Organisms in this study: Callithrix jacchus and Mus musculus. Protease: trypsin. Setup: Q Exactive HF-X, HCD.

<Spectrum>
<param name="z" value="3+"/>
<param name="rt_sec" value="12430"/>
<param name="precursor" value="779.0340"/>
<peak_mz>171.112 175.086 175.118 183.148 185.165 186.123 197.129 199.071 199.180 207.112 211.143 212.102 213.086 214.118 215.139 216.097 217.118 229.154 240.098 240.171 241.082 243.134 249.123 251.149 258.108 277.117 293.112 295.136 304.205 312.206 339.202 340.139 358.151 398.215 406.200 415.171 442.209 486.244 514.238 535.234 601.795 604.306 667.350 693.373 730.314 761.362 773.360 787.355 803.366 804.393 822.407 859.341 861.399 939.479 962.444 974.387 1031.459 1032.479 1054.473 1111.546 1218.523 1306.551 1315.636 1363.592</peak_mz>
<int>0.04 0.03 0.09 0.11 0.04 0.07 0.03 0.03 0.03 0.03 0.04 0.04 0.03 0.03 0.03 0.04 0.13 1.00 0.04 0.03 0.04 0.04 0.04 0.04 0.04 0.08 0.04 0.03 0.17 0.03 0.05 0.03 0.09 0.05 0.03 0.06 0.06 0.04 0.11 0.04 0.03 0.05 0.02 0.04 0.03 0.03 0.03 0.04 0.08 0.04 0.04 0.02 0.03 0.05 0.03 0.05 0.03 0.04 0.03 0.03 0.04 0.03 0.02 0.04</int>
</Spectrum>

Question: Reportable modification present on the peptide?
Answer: None.

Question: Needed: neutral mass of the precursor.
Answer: The m/z less the proton mass (1.00728), all multiplied by 3, is 2334.080 Da.

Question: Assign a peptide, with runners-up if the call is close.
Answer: YGHGVSEEDKGFGPIFEEQPI, near certain

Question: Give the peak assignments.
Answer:
* 211.143 = y2-H2O
* 229.154 = y2
* 339.202 = y3-H2O
* 340.139 = b3-H2O
* 358.151 = b3
* 415.171 = b4
* 486.244 = a5
* 514.238 = b5
* 730.314 = b7
* 773.360 = prec-NH3+++
* 787.355 = b15++
* 859.341 = b8
* 974.387 = b9
* 1306.551 = b12
* 1363.592 = b13